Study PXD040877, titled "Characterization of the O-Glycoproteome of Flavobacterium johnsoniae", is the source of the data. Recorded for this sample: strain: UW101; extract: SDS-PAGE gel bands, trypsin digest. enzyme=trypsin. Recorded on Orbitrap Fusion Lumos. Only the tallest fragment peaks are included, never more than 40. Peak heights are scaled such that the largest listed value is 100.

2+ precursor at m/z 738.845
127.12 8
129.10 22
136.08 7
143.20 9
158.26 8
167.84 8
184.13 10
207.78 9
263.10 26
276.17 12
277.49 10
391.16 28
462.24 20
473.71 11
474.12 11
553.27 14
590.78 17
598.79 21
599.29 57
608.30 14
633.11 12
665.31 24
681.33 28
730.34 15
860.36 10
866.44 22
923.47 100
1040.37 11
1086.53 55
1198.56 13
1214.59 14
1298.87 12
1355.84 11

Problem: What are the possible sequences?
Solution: FDQYGGKQNYTR
Conf.: 99%
Other contenders: none

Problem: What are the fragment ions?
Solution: 136.08 = immonium Y, 263.10 = b2, 276.17 = y2, 391.16 = b3, 462.24 = y8^2, 553.27 = y4, 598.79 = y10-H2O^2, 599.29 = y10-NH3^2, 665.31 = y11^2, 681.33 = y5, 866.44 = y7, 923.47 = y8, 1086.53 = y9, 1214.59 = y10

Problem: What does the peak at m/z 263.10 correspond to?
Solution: m/z 263.10 is labelled b2, which refers to the first 2 residues (FD), charge 1+.

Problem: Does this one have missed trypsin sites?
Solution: 1 found, after K7.

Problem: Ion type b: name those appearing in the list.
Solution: b2 and b3.

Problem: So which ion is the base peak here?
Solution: The ion observed at m/z 923.47 is y8. It represents the last 8 residues (GGKQNYTR), charge 1+.